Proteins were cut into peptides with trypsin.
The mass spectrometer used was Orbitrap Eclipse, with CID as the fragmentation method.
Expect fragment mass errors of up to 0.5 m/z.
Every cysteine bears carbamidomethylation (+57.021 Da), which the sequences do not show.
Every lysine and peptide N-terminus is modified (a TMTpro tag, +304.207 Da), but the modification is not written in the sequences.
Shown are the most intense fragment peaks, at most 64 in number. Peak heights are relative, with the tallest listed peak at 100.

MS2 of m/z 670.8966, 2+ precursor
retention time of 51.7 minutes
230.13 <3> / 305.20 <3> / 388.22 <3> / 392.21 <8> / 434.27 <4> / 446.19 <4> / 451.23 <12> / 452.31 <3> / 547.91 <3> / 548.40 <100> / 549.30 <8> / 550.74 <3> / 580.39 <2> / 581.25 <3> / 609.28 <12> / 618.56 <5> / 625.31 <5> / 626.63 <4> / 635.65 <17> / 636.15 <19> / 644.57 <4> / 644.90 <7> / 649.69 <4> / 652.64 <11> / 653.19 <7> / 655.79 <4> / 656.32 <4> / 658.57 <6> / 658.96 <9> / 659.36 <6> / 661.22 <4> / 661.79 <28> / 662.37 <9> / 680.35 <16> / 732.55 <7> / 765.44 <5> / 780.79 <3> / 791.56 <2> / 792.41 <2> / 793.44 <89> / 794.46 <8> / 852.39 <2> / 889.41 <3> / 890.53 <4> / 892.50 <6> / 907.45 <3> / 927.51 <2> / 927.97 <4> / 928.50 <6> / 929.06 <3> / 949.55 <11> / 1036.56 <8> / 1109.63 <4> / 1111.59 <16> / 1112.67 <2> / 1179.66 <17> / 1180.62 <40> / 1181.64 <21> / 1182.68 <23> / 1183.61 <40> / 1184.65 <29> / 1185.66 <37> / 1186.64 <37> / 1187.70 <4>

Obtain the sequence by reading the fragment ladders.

The precursor at m/z 670.8966 with charge 2+ has a neutral mass of 1339.779 Da.

Here is the y series, read from the C-terminus and starting from water plus a proton (19.018):
y1 451.23: +432.21 = K(+304.21)
y2 548.40: +97.17 = P
y4 732.55: +184.15 = a gap consistent with A + L/I, or P + S
y5 892.50: +159.95 = C(+57.02)
y6 949.55: +57.05 = G
Subtract the last y ion from the whole peptide (MH+): 391.24 = S with the terminal +304.21

b ladder (N-terminus first), start = proton (1.007):
b1 392.21: +391.20 = S with the terminal +304.21
b3 609.28: +217.07 = a gap consistent with C(+57.02) + G
b4 680.35: +71.07 = A
b5 793.44: +113.09 = L/I
b6 890.53: +97.09 = P
Last b ion to whole peptide (MH+, less water): 432.25 = K(+304.21)

Calculated mass 1339.778 Da; matched peptide SGCALPK. Note that the steps do not separate L from I.

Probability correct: 99%
Assignments:
b1: 392.21
y1-NH3: 434.27
y1: 451.23
y1 isotope: 452.31
y2: 548.40
y2 isotope: 549.30
a3: 581.25
b3: 609.28
precursor-H2O++: 661.79
b4: 680.35
y4: 732.55
a5: 765.44
b5: 793.44
b5 isotope: 794.46
b6: 890.53
y5: 892.50
y6: 949.55